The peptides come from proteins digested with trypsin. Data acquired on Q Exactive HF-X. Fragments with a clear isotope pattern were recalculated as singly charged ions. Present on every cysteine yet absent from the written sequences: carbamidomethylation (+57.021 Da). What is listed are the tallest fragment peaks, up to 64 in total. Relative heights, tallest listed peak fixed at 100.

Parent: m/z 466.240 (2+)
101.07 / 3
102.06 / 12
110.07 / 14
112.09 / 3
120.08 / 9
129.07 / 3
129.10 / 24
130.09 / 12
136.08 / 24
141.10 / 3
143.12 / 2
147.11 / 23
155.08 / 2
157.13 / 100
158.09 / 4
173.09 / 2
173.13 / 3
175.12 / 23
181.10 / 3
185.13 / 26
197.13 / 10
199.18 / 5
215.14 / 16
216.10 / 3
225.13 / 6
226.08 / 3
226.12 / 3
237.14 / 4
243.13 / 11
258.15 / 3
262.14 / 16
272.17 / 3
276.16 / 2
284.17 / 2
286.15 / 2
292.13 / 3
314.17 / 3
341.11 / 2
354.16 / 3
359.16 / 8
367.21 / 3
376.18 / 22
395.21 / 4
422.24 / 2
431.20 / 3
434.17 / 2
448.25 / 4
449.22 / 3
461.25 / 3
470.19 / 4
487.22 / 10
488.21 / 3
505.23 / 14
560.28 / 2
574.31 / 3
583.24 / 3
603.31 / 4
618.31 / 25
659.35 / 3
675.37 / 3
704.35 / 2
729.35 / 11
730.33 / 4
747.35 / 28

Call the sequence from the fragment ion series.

The precursor ion (m/z 466.240, charge 2+) has a neutral mass of 930.465 Da.

y ions: C-terminus first, starting mass water plus a proton (19.018):
y1 147.11: +128.09 = K
y2 262.14: +115.03 = D
y3 376.18: +114.04 = N
y4 505.23: +129.05 = E
y5 618.31: +113.08 = L/I
y6 747.35: +129.04 = E
Difference between MH+ and the last y ion: 184.12 = possibly A + L/I

Reading the b ions from the N-terminus, with a proton (1.007) as the start:
b2 185.13: +184.12 = possibly A + L/I
b3 314.17: +129.04 = E

Putting the steps together: [gap 184.12]ELENDK. This is not a full sequence. L stands for leucine or isoleucine, which have the same mass.

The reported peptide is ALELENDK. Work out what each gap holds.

- AL: calculated 184.121, observed 184.12
Peptide mass: 930.466 Da (calculated).

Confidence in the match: 99%
Matched peaks:
102.06	imm. E
129.10	y1-H2O+
130.09	y1-NH3+
147.11	y1+
157.13	a2+
185.13	b2+
215.14	internal LE-CO
243.13	internal LE
262.14	y2+
314.17	b3+
359.16	y3-NH3+
376.18	y3+
487.22	y4-H2O+
505.23	y4+
618.31	y5+
729.35	y6-H2O+
730.33	y6-NH3+
747.35	y6+